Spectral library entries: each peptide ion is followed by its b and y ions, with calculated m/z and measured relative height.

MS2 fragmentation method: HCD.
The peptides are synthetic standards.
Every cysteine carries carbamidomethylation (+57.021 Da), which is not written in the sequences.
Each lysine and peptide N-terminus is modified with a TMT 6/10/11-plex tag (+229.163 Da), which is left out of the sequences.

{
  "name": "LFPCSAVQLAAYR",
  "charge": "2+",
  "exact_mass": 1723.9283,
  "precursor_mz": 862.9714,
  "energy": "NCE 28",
  "data": [[175.119, 13, "y1"], [338.182, 3, "y2"], [343.254, 76, "b1"], [409.219, 4, "y3"], [480.257, 4, "y4"], [490.323, 100, "b2"], [593.341, 3, "y5"], [618.314, 9, "y11^2"], [691.848, 17, "y12^2"], [721.399, 3, "y6"], [747.406, 3, "b4"], [820.468, 4, "y7"], [834.438, 5, "b5"], [891.505, 5, "y8"], [905.475, 6, "b6"], [978.537, 5, "y9"], [1004.544, 5, "b7"], [1132.602, 5, "b8"], [1138.567, 3, "y10"], [1235.620, 49, "y11"], [1245.686, 3, "b9"], [1316.723, 2, "b10"], [1382.688, 15, "y12"], [1387.760, 2, "b11"]]
}

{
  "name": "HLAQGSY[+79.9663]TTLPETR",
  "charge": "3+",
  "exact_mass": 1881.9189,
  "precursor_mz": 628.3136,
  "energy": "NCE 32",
  "data": [[175.119, 10, "y1"], [240.660, 4, "b2^2"], [251.635, 9, "y4^2"], [276.167, 21, "y2"], [308.177, 2, "y5^2"], [340.208, 16, "b4^2"], [367.229, 25, "b1"], [368.719, 17, "b5^2"], [405.209, 4, "y3"], [412.235, 6, "b6^2"], [480.313, 19, "b2"], [502.262, 100, "y4"], [533.750, 11, "b7^2"], [551.350, 41, "b3"], [574.255, 2, "y9^2"], [584.273, 5, "b8^2"], [615.346, 27, "y5"], [679.409, 27, "b4"], [716.394, 29, "y6"], [736.430, 12, "b5"], [817.441, 31, "y7"], [823.462, 4, "b6"], [1060.471, 9, "y8"], [1066.492, 2, "b7"], [1147.503, 4, "y9"], [1204.525, 9, "y10"]]
}

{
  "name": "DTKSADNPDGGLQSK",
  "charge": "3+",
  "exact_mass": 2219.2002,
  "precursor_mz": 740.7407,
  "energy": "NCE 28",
  "data": [[345.197, 6, "b1"], [376.276, 7, "y1"], [402.255, 3, "b3^2"], [445.771, 2, "b4^2"], [463.308, 13, "y2"], [481.290, 4, "b5^2"], [515.790, 14, "y8^2"], [538.803, 100, "b6^2"], [591.366, 14, "y3"], [595.825, 30, "b7^2"], [644.351, 5, "b8^2"], [701.864, 63, "b9^2"], [704.450, 4, "y4"], [709.360, 3, "y12^2"], [730.375, 9, "b10^2"], [758.886, 11, "b11^2"], [761.472, 4, "y5"], [815.428, 13, "b12^2"], [818.493, 29, "y6"], [879.457, 8, "b13^2"], [922.973, 2, "b14^2"], [933.520, 3, "y7"], [938.512, 4, "y14^2"], [1030.573, 8, "y8"], [1076.599, 2, "b6"], [1144.616, 15, "y9"], [1190.642, 3, "b7"]]
}

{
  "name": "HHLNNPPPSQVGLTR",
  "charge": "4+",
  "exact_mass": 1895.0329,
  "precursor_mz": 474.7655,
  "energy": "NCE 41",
  "data": [[175.119, 12, "y1"], [252.648, 10, "b2^2"], [276.167, 4, "y2"], [309.190, 8, "b3^2"], [366.211, 19, "b4^2"], [367.229, 16, "b1"], [389.251, 4, "y3"], [423.233, 100, "b5^2"], [429.246, 3, "y8^2"], [446.272, 41, "y4"], [471.759, 25, "b6^2"], [504.288, 20, "b2"], [545.341, 16, "y5"], [617.372, 6, "b3"], [673.399, 3, "y6"], [731.415, 4, "b4"], [760.431, 2, "y7"], [845.458, 12, "b5"], [857.484, 2, "y8"]]
}

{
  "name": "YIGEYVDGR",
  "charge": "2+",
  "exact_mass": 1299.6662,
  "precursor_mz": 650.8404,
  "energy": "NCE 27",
  "data": [[175.119, 6, "y1"], [232.140, 100, "y2"], [347.167, 15, "y3"], [393.234, 9, "b1"], [506.318, 6, "b2"], [563.339, 2, "b3"], [609.299, 6, "y5"], [692.382, 10, "b4"], [795.363, 3, "y7"], [855.445, 7, "b5"], [908.447, 4, "y8"], [954.513, 7, "b6"], [1069.540, 31, "b7"], [1126.562, 2, "b8"]]
}

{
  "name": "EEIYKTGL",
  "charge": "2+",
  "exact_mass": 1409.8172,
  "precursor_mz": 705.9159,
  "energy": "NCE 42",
  "data": [[132.102, 1, "y1"], [359.213, 41, "b1"], [488.255, 100, "b2"], [561.334, 14, "b5^2"], [601.339, 51, "b3"], [611.858, 6, "b6^2"], [640.369, 4, "b7^2"], [647.429, 19, "y4"], [764.403, 27, "b4"], [810.492, 21, "y5"], [923.576, 7, "y6"], [1052.619, 6, "y7"]]
}

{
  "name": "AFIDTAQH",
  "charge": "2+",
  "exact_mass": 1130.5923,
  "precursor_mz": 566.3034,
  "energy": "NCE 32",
  "data": [[156.077, 100, "y1"], [284.135, 7, "y2"], [301.207, 10, "b1"], [355.172, 6, "y3"], [448.276, 20, "b2"], [456.220, 9, "y4"], [561.360, 21, "b3"], [676.387, 88, "b4"], [777.434, 59, "b5"], [848.472, 77, "b6"], [976.530, 76, "b7"]]
}